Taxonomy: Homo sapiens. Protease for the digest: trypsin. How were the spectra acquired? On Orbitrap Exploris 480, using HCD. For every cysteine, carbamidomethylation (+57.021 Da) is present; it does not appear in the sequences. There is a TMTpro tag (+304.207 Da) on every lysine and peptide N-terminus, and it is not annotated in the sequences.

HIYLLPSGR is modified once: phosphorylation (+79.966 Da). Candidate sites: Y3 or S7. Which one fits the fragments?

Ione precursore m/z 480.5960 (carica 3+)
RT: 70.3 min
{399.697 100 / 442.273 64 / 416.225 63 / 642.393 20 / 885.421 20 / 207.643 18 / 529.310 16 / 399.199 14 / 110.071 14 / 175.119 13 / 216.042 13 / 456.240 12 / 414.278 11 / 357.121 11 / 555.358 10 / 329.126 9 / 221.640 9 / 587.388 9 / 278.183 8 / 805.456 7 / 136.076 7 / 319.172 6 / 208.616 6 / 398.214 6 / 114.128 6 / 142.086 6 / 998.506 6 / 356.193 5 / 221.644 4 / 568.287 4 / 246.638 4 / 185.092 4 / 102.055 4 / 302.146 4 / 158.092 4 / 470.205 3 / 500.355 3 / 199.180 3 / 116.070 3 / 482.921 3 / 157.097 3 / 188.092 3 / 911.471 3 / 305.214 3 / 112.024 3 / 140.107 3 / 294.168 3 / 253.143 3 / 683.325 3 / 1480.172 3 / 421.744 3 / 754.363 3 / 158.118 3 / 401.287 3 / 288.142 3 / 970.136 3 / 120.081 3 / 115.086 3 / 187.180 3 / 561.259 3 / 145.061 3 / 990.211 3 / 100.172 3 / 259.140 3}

Evidence: b3++ at 399.697, y4 at 416.225 and y6 at 642.393. Fits Y3. Does not fit S7. The modification sits at Y3, so the peptide is HIY(+79.97)LLPSGR.

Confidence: 99%
Ions assigned:
* 175.119 = y1
* 319.172 = y3
* 416.225 = y4
* 208.616 = y4++
* 529.310 = y5
* 642.393 = y6
* 885.421 = y7
* 998.506 = y8
* 442.273 = b1
* 221.640 = b1++
* 555.358 = b2
* 278.183 = b2++
* 399.697 = b3++
* 911.471 = b4
* 456.240 = b4++
* 158.092 = y1-NH3
* 302.146 = y3-NH3
* 398.214 = y4-H2O
* 399.199 = y4-NH3
* 414.278 = a1
* 145.061 = internal-SG
* 157.097 = internal-PS-CO
* 185.092 = internal-PS
* 329.126 = internal-IY(+79.97)-CO
* 357.121 = internal-IY(+79.97)
* 470.205 = internal-IY(+79.97)L
* 110.071 = imm H
* 136.076 = imm Y
* 216.042 = imm Y(ph)
* 305.214 = whole tag